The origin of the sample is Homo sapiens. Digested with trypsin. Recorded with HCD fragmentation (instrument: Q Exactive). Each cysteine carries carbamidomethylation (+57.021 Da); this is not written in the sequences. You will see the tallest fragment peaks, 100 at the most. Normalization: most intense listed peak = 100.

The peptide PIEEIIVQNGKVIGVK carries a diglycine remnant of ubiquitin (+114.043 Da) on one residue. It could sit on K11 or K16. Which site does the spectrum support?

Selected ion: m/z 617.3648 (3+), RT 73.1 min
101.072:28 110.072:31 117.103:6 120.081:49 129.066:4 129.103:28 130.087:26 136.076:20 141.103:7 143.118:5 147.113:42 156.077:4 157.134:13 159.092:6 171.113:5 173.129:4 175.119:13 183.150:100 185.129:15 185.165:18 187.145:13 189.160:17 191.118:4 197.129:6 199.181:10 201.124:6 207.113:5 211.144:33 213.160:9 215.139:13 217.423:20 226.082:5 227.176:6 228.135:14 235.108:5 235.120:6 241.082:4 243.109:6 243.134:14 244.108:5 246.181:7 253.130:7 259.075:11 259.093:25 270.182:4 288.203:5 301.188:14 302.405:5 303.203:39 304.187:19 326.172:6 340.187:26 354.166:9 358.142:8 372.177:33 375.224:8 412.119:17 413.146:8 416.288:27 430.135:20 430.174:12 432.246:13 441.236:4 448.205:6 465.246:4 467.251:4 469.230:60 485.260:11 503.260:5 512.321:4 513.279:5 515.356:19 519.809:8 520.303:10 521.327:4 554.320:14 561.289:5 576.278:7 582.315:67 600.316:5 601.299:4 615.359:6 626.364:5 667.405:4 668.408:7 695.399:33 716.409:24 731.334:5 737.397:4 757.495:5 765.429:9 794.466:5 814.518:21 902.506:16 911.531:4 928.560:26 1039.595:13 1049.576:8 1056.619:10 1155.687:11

The site turns out to be K11: PIEEIIVQNGK[GG]VIGVK. The evidence from y1 at 147.113, y3 at 303.203 and y4 at 416.288 fits K11 and not K16.

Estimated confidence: near certain, 99%
Identified fragments: [(101.072, "immonium Q"), (129.103, "y1-H2O"), (130.087, "y1-NH3"), (143.118, "internal IG-CO"), (147.113, "y1"), (171.113, "internal IG"), (183.150, "a2"), (185.165, "internal IV-CO"), (199.181, "internal II-CO"), (211.144, "b2"), (213.160, "internal IV"), (215.139, "internal IE-CO"), (227.176, "internal II"), (228.135, "internal VQ"), (241.082, "internal EE-H2O"), (243.109, "internal QN"), (243.134, "internal IE"), (246.181, "y2"), (259.093, "internal EE"), (270.182, "internal VIG"), (303.203, "y3"), (340.187, "b3"), (354.166, "internal IEE-H2O"), (372.177, "internal IEE"), (416.288, "y4"), (441.236, "a4"), (469.230, "b4"), (485.260, "internal IEEI"), (512.321, "internal GK[GG]VI"), (513.279, "internal NGK[GG]V"), (515.356, "y5"), (520.303, "y9-NH3(2+)"), (554.320, "a5"), (582.315, "b5"), (667.405, "a6"), (695.399, "b6"), (757.495, "y6"), (794.466, "b7"), (814.518, "y7"), (911.531, "y8-NH3"), (928.560, "y8"), (1039.595, "y9-NH3"), (1056.619, "y9"), (1155.687, "y10")]